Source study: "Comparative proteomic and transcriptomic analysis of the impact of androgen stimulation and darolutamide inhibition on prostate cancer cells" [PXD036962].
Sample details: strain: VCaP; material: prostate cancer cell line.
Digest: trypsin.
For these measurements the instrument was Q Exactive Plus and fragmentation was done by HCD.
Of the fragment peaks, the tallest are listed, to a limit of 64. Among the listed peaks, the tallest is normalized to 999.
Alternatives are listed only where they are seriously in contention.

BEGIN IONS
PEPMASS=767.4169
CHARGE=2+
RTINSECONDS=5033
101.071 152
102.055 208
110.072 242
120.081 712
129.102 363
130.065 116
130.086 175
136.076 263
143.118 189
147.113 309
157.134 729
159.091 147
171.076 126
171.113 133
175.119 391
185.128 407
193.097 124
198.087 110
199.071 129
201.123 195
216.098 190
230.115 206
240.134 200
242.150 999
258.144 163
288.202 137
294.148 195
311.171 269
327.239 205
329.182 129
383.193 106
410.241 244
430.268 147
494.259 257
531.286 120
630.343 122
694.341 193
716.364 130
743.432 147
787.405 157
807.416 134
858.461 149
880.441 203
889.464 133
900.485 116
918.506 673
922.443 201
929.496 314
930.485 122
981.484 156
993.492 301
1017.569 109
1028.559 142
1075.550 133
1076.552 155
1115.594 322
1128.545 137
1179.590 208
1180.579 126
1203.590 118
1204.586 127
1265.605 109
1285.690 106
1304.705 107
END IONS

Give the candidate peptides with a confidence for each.
AIGLSVADLAESIM[Oxidation]K, 0.99

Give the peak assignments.
147.113 -> y1 | 294.148 -> y2 | 494.259 -> y4 | 694.341 -> y6 | 922.443 -> y8 | 993.492 -> y9 | 1179.590 -> y11 | 185.128 -> b2 | 242.150 -> b3 | 129.102 -> y1-H2O | 130.086 -> y1-NH3 | 430.268 -> y4-CH4SO | 630.343 -> y6-CH4SO | 743.432 -> y7-CH4SO | 858.461 -> y8-CH4SO | 929.496 -> y9-CH4SO | 1028.559 -> y10-CH4SO | 1115.594 -> y11-CH4SO | 1285.690 -> y13-CH4SO | 157.134 -> a2 | 240.134 -> internal-GLS-H2O | 258.144 -> internal-GLS | 102.055 -> imm. E

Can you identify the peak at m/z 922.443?
The peak at m/z 922.443 is assigned to y8, which represents the last 8 residues (DLAESIMK), charge 1+.